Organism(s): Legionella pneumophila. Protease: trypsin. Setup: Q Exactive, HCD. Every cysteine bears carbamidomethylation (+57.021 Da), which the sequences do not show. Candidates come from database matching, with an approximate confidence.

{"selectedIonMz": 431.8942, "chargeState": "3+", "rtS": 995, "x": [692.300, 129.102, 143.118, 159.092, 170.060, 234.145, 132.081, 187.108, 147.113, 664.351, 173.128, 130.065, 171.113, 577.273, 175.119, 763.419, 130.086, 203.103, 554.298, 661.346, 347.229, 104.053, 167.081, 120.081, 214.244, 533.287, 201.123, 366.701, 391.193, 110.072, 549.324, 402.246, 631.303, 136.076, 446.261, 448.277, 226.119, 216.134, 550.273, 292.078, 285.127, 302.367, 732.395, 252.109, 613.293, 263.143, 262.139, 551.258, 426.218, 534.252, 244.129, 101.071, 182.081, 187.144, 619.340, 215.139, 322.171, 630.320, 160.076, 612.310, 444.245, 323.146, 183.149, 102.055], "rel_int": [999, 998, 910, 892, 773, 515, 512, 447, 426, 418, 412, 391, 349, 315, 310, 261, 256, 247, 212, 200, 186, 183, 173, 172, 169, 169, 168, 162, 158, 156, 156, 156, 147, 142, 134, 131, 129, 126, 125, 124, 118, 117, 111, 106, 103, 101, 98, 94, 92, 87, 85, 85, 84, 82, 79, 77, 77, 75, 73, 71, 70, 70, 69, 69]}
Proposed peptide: WTDKVDTTISK (99%)
Mods: none
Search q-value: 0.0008
Neutral mass: 1292.661 Da
Fragment assignments:
y(1)-H2O+: 129.102
y(1)-NH3+: 130.086
y(1)+: 147.113
imm W: 159.092
y(2)-H2O+: 216.134
y(2)+: 234.145
y(3)+: 347.229
parent-NH3+++: 426.218
int(TDKV): 444.245
y(8)++: 446.261
y(4)+: 448.277
y(5)+: 549.324
y(10)++: 554.298
b(5)-H2O+: 612.310
b(5)-NH3+: 613.293
b(5)+: 630.320
y(6)+: 664.351
y(7)+: 763.419